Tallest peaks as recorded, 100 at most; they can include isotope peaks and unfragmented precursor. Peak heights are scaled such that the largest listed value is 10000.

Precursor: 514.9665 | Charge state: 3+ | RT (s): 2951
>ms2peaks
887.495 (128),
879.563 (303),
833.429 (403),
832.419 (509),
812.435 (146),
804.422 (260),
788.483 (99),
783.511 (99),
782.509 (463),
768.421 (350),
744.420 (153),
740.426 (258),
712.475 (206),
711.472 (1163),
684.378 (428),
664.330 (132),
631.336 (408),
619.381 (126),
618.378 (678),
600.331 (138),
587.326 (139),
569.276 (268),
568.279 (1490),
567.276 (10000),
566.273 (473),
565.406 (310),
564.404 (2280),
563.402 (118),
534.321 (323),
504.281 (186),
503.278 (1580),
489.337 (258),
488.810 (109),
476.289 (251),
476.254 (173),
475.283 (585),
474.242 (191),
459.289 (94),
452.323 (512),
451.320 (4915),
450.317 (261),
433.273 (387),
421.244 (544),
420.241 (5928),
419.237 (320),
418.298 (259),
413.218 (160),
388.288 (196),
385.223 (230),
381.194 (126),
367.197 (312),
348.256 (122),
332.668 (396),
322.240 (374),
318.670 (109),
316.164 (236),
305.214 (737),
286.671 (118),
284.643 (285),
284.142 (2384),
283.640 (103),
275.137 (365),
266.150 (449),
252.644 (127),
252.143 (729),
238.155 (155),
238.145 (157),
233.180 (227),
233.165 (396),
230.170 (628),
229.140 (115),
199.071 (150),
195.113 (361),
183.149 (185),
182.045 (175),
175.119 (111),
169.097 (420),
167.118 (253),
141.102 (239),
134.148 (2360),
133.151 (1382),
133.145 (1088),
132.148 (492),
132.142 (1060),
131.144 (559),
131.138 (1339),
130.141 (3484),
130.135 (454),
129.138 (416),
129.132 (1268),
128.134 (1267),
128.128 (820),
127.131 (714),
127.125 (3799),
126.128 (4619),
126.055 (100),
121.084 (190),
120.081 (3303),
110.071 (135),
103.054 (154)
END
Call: (tmtpro)-DM(ox)PPAFIK(tmtpro)
Reliability: 99%
Modified residues: a TMTpro tag on the N-terminus, oxidation on M2 and a TMTpro tag on K8; Mass error: +0.3 ppm; Share of listed intensity explained: 81%; Backbone bonds with an ion: 7 of 7; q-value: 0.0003; Protein match: Vinculin (VCL, P18206); Species: Homo sapiens; Stretches of unproven order: none
Annotated peaks:
b2 567.276
b1 420.241
y1 451.320
reporter 126.128
reporter 127.125
reporter 130.141
immonium F 120.081
reporter 134.148
y2 564.404
b2-CH4SO 503.278
b2 M+1 568.279
reporter 133.151
reporter 131.138
reporter 129.132
reporter 128.134
y3 711.472
reporter 133.145
reporter 132.142
reporter 128.128
cleaved tag 305.214
reporter 127.131
reporter 131.144
b1 M+1 421.244
y1 M+1 452.323
b5 832.419
reporter 132.148
y4 782.509
reporter 130.135
int. PPA 266.150
int. PA 169.097
reporter 129.138
b5 M+1 833.429
int. PP 195.113
b5-CH4SO 768.421
y2 M+1 565.406
y5 879.563
a5 804.422
int. PP-CO 167.118
int. PA-CO 141.102
int. PAF 316.164
y3 M+1 712.475
immonium F M+1 121.084
b2-CH4SO M+1 504.281
int. PPAF 413.218
b3-CH4SO 600.331
b3 664.330
y6++ 488.810
y4 M+1 783.511

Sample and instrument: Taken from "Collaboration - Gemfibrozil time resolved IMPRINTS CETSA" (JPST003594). The sample derives from Homo sapiens. The sample: strain: PC3; fraction: 12. enzyme=trypsin. Measured on Q Exactive (HCD).